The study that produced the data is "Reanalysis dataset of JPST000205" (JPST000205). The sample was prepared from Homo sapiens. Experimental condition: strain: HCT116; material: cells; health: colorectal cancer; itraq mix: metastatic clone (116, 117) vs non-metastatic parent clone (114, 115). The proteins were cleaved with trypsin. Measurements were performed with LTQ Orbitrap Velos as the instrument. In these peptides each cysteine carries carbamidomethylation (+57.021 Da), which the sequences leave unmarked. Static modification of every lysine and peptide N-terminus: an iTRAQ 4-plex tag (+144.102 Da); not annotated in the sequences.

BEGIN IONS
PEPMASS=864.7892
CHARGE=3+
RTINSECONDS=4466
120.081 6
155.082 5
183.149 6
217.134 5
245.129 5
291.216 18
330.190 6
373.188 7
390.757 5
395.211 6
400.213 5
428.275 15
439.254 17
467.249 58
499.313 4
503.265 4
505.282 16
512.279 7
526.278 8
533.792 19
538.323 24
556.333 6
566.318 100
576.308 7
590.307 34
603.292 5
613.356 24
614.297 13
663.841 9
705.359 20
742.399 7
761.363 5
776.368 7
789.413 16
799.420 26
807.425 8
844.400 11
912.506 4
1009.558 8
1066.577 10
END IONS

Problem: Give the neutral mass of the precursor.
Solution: 2591.346 Da, which is the difference m/z − 1.00728 multiplied by 3.

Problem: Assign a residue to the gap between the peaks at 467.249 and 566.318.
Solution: A residue mass of 99.068, that of valine (V), matches the observed gap of 99.069.

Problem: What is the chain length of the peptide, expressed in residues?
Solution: 23 residues long.

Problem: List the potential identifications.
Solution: GQHVPGSPFQFTVGPLGEGGAHK
ID confidence: confident

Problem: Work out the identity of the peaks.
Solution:
m/z 291.216: y1
m/z 428.275: y2
m/z 499.313: y3
m/z 556.333: y4
m/z 613.356: y5
m/z 742.399: y6
m/z 799.420: y7
m/z 400.213: y7(2+)
m/z 912.506: y8
m/z 1009.558: y9
m/z 505.282: y9(2+)
m/z 1066.577: y10
m/z 533.792: y10(2+)
m/z 330.190: b2
m/z 467.249: b3
m/z 566.318: b4
m/z 807.425: b7
m/z 526.278: b9(2+)
m/z 590.307: b10(2+)
m/z 663.841: b11(2+)
m/z 538.323: y4-H2O
m/z 789.413: b7-H2O
m/z 395.211: b7-H2O(2+)
m/z 705.359: b12-H2O(2+)
m/z 439.254: a3
m/z 155.082: int PG
m/z 217.134: int PF-CO
m/z 245.129: int PF
m/z 373.188: int PFQ
m/z 614.297: int PGSPFQ
m/z 120.081: Imm-F

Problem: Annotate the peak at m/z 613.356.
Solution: m/z 613.356 is y5: the last 5 residues (GGAHK), charge 1+.

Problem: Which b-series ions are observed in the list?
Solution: b2, b3, b4, b7, b9, b10 and b11.